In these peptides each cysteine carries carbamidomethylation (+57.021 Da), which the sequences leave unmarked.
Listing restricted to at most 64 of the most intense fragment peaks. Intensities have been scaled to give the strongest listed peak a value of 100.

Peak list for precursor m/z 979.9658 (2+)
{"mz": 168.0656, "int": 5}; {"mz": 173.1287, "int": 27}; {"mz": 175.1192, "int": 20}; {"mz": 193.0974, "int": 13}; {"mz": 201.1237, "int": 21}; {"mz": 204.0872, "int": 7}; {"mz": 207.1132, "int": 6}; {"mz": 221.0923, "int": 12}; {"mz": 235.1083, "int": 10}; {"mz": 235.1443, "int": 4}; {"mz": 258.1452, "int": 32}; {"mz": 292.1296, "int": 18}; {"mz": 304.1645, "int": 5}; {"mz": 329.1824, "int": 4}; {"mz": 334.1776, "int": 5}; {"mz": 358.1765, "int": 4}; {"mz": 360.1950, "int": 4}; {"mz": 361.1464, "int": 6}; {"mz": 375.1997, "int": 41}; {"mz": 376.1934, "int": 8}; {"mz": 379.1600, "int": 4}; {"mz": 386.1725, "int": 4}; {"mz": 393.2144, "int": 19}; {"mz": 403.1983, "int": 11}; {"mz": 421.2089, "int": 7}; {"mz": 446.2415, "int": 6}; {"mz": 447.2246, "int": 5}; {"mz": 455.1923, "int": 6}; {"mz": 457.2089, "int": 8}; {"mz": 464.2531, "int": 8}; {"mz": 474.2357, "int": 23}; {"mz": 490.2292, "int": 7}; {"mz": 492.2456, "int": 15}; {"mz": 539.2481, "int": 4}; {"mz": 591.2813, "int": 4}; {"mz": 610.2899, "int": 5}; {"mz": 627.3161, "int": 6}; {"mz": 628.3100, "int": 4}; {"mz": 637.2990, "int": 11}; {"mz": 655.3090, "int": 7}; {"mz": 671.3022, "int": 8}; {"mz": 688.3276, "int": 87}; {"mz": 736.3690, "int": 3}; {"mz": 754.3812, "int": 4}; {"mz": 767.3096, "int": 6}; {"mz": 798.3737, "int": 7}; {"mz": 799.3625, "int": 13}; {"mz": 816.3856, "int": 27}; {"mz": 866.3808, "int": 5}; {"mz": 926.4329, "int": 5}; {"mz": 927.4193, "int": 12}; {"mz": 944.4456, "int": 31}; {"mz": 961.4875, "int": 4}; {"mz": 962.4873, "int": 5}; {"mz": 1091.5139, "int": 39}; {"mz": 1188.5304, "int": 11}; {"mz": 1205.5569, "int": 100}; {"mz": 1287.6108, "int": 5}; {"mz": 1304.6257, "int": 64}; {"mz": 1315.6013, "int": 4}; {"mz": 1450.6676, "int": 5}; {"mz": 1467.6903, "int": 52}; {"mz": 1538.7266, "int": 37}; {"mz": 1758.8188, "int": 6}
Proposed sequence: SLGYAYVNFQQPTDAER
How sure: very high
Could also be: -
Modified residues: none
Elemental formula: C87H127N23O29
Matched intensity: 89%
Backbone bonds with an ion: 14 of 16
Observed mass: 1957.917 Da
Matched peaks:
mz,ion
173.1287,a2
175.1192,y1
193.0974,int(GY-CO)
201.1237,b2
207.1132,int(YA-CO)
221.0923,int(GY)
235.1083,int(YA)
258.1452,b3
292.1296,int(GYA)
304.1645,y2
334.1776,int(LGY)
358.1765,y3-NH3
375.1997,y3
393.2144,a4
403.1983,b4-H2O
421.2089,b4
455.1923,int(GYAY)
464.2531,a5
474.2357,b5-H2O
490.2292,y4
492.2456,b5
627.3161,a6
637.2990,b6-H2O
655.3090,b6
671.3022,y6-NH3
688.3276,y6
736.3690,b7-H2O
754.3812,b7
798.3737,y7-H2O
799.3625,y7-NH3
816.3856,y7
926.4329,y8-H2O
927.4193,y8-NH3
944.4456,y8
1091.5139,y9
1188.5304,y10-NH3
1205.5569,y10
1287.6108,y11-NH3
1304.6257,y11
1450.6676,y12-NH3
1467.6903,y12
1538.7266,y13
1758.8188,y15

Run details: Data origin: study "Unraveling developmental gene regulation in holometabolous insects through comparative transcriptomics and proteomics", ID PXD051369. The biological material was derived from Bombyx mori. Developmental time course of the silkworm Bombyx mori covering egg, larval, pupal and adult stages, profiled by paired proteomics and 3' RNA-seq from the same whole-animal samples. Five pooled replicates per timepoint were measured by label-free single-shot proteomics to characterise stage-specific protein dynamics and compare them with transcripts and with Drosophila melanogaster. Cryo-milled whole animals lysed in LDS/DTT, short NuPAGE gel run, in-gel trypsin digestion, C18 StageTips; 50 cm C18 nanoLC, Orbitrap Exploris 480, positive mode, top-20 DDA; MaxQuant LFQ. The sample: material: whole animal; time: egg, freshly laid (white); stage: egg. Proteins were proteolysed with trypsin. For these measurements the instrument was Orbitrap Exploris 480 and fragmentation was done by HCD.